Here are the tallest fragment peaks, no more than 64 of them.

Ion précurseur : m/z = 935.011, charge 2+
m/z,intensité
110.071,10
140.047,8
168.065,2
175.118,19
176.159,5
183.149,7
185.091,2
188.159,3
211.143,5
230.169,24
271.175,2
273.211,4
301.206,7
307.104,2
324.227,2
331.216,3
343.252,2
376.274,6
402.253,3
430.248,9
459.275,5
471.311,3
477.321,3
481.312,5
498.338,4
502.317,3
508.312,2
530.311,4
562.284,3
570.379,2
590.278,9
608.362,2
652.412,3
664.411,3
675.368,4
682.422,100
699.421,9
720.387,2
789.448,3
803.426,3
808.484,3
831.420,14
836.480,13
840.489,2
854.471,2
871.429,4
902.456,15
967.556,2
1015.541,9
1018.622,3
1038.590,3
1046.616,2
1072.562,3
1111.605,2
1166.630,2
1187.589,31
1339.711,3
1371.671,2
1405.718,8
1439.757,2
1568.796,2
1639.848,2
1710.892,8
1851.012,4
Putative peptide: [+229.1629]-AEC[+57.0215]LQAIGDPSPLIR
Reliability: 0.99
Molecular formula: C78[13C]4H138N21[15N]O25S | Calculated mass: 1868.0029 Da | Bonds covered: 10 of 14 | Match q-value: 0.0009 | From protein: Importin N-terminal domain-containing protein (NEMVEDRAFT_v1g243273, A7S6U9) | Protein positions: 91-105 | Protein's organism: Nematostella vectensis | Neutral mass: 1868.007 Da | Order taken from the database: L4-Q5, P10-S11, P12-I14
Interpreted peaks: 682.422 y6, 1187.589 b9, 230.169 whole tag, 175.118 y1, 902.456 b6, 831.420 b5, 590.278 b3, 430.248 b2, 1015.541 b7, 301.206 b1, 183.149 int PL-28, 481.312 y4-17, 211.143 int PL, 273.211 a1, 498.338 y4, 664.411 y6-18, 562.284 a3, 803.426 a5, 1038.590 y10, 1072.562 b8, 402.253 a2, 271.175 y2-17, 854.471 y8, 324.227 int PLI, 967.556 y9, 1371.671 b11, 1439.757 y13, 1568.796 y14, 720.387 y13(2+), 508.312 int PSPLI, 185.091 int PS

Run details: Taxon: Nematostella vectensis. Conditions of this sample: material: decellularized mesoglea (extracellular matrix). enzyme=trypsin. Note that the instrument was Q Exactive.